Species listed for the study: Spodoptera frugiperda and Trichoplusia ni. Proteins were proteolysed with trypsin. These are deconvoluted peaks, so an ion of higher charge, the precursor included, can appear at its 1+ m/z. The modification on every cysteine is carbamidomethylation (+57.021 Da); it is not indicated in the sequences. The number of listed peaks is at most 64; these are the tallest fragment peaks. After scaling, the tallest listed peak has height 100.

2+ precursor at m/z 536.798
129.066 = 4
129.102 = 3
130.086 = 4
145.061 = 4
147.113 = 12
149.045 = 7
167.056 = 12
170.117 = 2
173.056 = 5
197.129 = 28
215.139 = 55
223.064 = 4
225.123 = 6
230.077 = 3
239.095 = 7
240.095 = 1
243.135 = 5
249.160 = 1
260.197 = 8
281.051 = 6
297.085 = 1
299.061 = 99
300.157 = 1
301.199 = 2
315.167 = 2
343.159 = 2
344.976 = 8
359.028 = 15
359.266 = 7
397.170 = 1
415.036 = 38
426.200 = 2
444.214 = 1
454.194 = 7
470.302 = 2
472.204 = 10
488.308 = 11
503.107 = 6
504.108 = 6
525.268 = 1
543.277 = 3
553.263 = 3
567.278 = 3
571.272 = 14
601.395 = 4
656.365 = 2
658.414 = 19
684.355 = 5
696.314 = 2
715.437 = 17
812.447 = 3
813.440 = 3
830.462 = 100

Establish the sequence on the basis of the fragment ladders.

With m/z 536.798 and charge 2+, the precursor has a neutral mass of 1071.581 Da.

y series, read from the C-terminus, starting from water plus a proton (19.018):
y1 147.113: +128.095 = K
y2 260.197: +113.084 = L/I
y3 359.266: +99.069 = V
y4 488.308: +129.042 = E
y5 601.395: +113.087 = L/I
y6 658.414: +57.019 = G
y7 715.437: +57.023 = G
y8 830.462: +115.025 = D
Spacing between the final y ion and MH+: 242.13 = tentatively E + L/I, or K + N, order unknown

The b series is read from the N-terminus and starts from a proton (1.007):
b2 243.135: +242.128 = tentatively E + L/I, or K + N, order unknown
b? 472.204: +229.069 = tentatively D + N, order unknown

From these steps alone: {242.128}DGGLEVLK. Any L could be I.

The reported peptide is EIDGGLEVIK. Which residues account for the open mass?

242.128: EI, 242.127 by calculation
Total: 1071.581 Da calculated, 1071.581 Da from the precursor.

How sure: near certain, 99%
Assignments: 830.462 is y8; 215.139 is a2; 658.414 is y6; 715.437 is y7; 147.113 is y1; 488.308 is y4; 472.204 is b5; 260.197 is y2; 454.194 is b5-H2O; 359.266 is y3; 225.123 is b2-H2O; 243.135 is b2; 173.056 is internal-DG; 145.061 is internal-DG-CO; 601.395 is y5; 130.086 is y1-NH3; 813.440 is y8-NH3; 812.447 is y8-H2O; 230.077 is internal-DGG; 129.102 is y1-H2O; 567.278 is b6-H2O; 301.199 is y5^2; 470.302 is y4-H2O; 696.314 is b7-H2O; 343.159 is internal-IDGG; 300.157 is internal-GLE; 397.170 is b4-H2O